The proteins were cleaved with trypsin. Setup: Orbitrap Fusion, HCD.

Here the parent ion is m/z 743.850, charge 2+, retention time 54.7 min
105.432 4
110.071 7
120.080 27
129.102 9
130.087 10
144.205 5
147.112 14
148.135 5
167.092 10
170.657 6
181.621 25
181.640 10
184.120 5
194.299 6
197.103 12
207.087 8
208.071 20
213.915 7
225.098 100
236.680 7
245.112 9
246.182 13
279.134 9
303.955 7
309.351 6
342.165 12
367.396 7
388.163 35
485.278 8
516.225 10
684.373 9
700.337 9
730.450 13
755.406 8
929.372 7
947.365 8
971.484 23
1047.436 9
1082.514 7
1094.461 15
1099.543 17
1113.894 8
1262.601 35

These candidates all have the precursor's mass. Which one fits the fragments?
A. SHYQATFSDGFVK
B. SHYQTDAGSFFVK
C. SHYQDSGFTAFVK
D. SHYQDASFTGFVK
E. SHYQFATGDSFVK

SHYQTDAGSFFVK, labeled B.

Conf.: confident
Labelled peaks: immonium H 110.07 | immonium F 120.08 | y1-H2O 129.10 | y1-NH3 130.09 | y1 147.11 | a2 197.10 | b2-H2O 207.09 | b2 225.10 | y2 246.18 | b3 388.16 | b4 516.23 | y6 684.37 | y12++ 700.34 | y7 755.41 | b9-H2O 929.37 | y9 971.48 | y10-NH3 1082.51 | b10 1094.46 | y10 1099.54 | y11 1262.60